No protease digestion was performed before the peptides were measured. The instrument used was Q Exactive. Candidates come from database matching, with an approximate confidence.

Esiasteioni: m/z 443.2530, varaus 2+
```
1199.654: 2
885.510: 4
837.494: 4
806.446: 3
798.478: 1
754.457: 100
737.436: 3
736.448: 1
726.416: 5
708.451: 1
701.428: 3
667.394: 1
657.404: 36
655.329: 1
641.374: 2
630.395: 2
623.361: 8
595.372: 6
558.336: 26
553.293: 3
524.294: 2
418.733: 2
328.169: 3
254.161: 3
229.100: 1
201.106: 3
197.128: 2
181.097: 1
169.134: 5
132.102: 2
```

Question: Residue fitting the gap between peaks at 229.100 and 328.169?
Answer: The gap comes to 99.069. The residue that fits is valine (V), residue mass 99.068.

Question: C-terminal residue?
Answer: Leucine or isoleucine [L/I].

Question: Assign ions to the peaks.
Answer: 132.10 (y1), 558.34 (y5), 657.40 (y6), 754.46 (y7), 229.10 (b2), 328.17 (b3), 655.33 (b6), 737.44 (y7-NH3), 201.11 (a2), 169.13 (PV-CO internal), 197.13 (PV internal), 524.29 (PVGRN internal), 623.36 (PVGRNV internal)

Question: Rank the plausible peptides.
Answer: MPVGRNVL
Probability correct: 0.99
Could also be: nothing close

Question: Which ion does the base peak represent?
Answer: m/z 754.457: y7, the last 7 residues (PVGRNVL), charge 1+.

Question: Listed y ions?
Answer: y1, y5, y6 and y7.

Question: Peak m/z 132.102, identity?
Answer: Peak at m/z 132.102, assigned y1: the last residue (L), charge 1+.